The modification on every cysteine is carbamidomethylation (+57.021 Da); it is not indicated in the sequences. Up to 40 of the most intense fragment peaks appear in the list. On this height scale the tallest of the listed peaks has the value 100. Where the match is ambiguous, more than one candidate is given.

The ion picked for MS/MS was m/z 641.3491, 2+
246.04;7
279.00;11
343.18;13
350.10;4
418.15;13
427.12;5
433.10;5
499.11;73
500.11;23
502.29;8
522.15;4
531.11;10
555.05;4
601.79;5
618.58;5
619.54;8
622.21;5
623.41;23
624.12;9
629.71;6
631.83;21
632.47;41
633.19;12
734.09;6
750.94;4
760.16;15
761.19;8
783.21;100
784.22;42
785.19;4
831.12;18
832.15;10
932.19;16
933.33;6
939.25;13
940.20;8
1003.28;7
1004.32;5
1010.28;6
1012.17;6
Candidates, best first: {"LRNDPLTEAPR": "90%"}
Calculated mass: 1280.6837 Da; Cleavages seen: 4 of 10; Protein's organism: Ceratopteris richardii; Order not shown by the fragments: L1-R2, N3-D4, P5-E8, P10-R11
Peak identities: [(343.18, "y3"), (499.11, "b4"), (500.11, "b4 isotope"), (555.05, "y5-H2O"), (632.47, "precursor-H2O++"), (633.19, "precursor-NH3++"), (783.21, "y7"), (784.22, "y7 isotope"), (939.25, "b8"), (940.20, "b8 isotope"), (1010.28, "b9"), (1012.17, "y9")]

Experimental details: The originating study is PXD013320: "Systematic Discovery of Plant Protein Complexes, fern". The biological material was derived from Ceratopteris richardii. Sample details: run type: fraction series; material: frond extract; extract: native extract, size exclusion chromatography. The proteins were cleaved with trypsin. Source instrument: Orbitrap Fusion. Fragment m/z values are accurate only to about 0.5.